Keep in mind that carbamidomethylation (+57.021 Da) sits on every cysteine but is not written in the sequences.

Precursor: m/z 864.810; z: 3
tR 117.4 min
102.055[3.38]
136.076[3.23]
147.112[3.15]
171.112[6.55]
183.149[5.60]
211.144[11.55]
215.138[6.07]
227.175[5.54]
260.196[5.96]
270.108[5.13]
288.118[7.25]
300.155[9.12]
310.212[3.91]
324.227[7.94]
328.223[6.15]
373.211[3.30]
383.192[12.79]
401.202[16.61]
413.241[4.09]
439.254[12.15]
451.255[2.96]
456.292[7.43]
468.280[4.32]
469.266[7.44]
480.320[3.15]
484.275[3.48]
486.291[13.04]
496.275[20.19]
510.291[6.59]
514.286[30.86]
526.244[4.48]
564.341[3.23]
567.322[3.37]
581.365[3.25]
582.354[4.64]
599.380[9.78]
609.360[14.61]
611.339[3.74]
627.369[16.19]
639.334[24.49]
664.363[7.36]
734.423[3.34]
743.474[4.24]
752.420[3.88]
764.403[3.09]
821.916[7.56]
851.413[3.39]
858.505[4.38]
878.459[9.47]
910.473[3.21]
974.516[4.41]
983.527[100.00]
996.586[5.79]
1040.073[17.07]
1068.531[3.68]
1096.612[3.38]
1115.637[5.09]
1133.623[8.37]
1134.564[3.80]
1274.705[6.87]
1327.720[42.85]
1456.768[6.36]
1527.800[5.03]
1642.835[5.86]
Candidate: LGETLLPLIDAEPDSAVDKANAVIK
Estimated confidence: firm, 99%
Not ruled out: none in contention
Formula: C115H194N28O39
Intensity explained: 82%
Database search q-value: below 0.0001
Measured neutral mass: 2591.408 Da
Order taken from the database: L1-G2, P7-L8, P13-D14, S15-V17, K19-V23
Annotated peaks: 983.53 is y19++ | 1327.72 is y13 | 514.29 is b5 | 639.33 is internal-PLIDAE | 496.28 is b5-H2O | 1040.07 is y20++ | 401.20 is b4 | 627.37 is b6 | 609.36 is b6-H2O | 486.29 is a5 | 383.19 is b4-H2O | 439.25 is internal-PLID | 211.14 is internal-LP | 878.46 is y17++ | 300.16 is b3 | 324.23 is internal-LLP | 821.92 is y16++ | 664.36 is y13++ | 288.12 is internal-GET | 510.29 is internal-PLIDA | 171.11 is b2 | 1456.77 is y14 | 328.22 is internal-TLL | 215.14 is internal-TL | 260.20 is y2 | 1642.84 is y16 | 183.15 is internal-LP-CO | 227.18 is internal-LL | 270.11 is internal-GET-H2O | 1115.64 is y11 | 1527.80 is y15 | 974.52 is y19-H2O++ | 858.51 is y8 | 743.47 is y7 | 413.24 is internal-LIDA | 310.21 is internal-TLL-H2O | 102.06 is imm. E | 1096.61 is y21++ | 373.21 is a4 | 147.11 is y1 | 764.40 is y15++
Likely also present: ALADLLHQDAIIPALR [z=2] - 456.29 is y4 | 484.28 is b5 | 734.42 is b7 | 996.59 is y9 | 1274.71 is b12

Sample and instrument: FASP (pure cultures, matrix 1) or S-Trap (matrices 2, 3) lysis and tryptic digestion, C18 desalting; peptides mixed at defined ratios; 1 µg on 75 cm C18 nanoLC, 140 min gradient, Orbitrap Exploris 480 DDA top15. Digested with trypsin. Run on Orbitrap Exploris 480, fragmented with HCD.